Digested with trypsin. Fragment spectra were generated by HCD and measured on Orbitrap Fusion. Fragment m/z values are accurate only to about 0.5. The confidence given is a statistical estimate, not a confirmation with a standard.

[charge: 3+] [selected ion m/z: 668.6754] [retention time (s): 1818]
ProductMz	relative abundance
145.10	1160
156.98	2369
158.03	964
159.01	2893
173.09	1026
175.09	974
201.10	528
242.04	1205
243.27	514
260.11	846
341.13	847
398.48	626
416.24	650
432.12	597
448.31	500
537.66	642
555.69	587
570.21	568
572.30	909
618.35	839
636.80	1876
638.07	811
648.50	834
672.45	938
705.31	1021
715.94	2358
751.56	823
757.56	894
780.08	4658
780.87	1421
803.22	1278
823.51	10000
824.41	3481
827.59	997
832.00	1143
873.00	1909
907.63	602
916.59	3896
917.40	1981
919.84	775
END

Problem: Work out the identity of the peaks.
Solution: y1 +R (175.09), y3 +LQ (416.24), y4 +R (572.30), y11 2+ (636.80), y12 2+ +A (672.45), y13 2+ +S (715.94), y14 2+ +A (751.56), y15 2+ +G (780.08), y16 2+ +S (823.51), y17 2+ +V (873.00), y18 2+ +S (916.59), b2 +TA (173.09), b3 +S (260.11), y18-H2O 2+ (907.63), b3-H2O (242.04), b4-H2O (341.13), a2 (145.10)

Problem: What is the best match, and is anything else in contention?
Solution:
1. TASVSGASAEASGEQVRLQR	0.99

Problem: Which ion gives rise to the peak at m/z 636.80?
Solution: The peak at m/z 636.80 belongs to y11 2+, i.e. the last 11 residues (EASGEQVRLQR), charge 2+.

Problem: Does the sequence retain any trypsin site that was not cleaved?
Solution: Yes, 1: after R17.